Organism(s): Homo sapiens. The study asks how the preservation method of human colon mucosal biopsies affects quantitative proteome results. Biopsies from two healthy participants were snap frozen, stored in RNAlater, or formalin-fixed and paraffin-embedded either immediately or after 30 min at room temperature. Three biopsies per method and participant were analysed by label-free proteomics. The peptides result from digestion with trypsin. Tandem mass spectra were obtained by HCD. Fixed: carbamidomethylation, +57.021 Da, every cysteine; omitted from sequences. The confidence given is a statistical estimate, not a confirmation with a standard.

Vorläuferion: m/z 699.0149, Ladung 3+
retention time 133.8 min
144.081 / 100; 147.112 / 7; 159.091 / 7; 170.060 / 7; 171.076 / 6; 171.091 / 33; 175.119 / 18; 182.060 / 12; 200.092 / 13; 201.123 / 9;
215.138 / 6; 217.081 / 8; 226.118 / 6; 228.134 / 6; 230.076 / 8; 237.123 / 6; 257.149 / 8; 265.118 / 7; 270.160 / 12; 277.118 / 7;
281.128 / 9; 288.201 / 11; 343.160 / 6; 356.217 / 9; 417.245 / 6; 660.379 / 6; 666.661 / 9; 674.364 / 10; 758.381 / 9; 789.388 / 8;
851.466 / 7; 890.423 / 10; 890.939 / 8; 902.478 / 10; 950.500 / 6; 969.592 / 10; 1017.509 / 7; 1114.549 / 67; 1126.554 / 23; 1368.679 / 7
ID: [Acetyl]-WVTYFNKPDIDAWELR
ID confidence: 0.99
PTMs: acetylation on the N-terminus; Molecular formula: C100H139N23O27; Precursor error: +0.9 ppm; Matched intensity: 27%; Bonds covered: 8 of 15; Protein: Cytochrome c oxidase subunit 5A, mitochondrial (COX5A, P20674); Location: 56-71; Precursor neutral mass: 2094.023 Da
What each peak is:
144.081 / 100 ?; 147.112 / 7 ?; 159.091 / 7 immonium W; 170.060 / 7 ?; 171.076 / 6 ?; 171.091 / 33 ?; 175.119 / 18 y(1)+; 182.060 / 12 ?; 200.092 / 13 ?; 201.123 / 9 ?;
215.138 / 6 ?; 217.081 / 8 ?; 226.118 / 6 ?; 228.134 / 6 ?; 230.076 / 8 ?; 237.123 / 6 ?; 257.149 / 8 ?; 265.118 / 7 ?; 270.160 / 12 ?; 277.118 / 7 ?;
281.128 / 9 ?; 288.201 / 11 y(2)+; 343.160 / 6 ?; 356.217 / 9 ?; 417.245 / 6 y(3)+; 660.379 / 6 ?; 666.661 / 9 ?; 674.364 / 10 y(5)+; 758.381 / 9 ?; 789.388 / 8 y(6)+;
851.466 / 7 ?; 890.423 / 10 ?; 890.939 / 8 ?; 902.478 / 10 y(7)+; 950.500 / 6 ?; 969.592 / 10 ?; 1017.509 / 7 y(8)+; 1114.549 / 67 y(9)+; 1126.554 / 23 ?; 1368.679 / 7 ?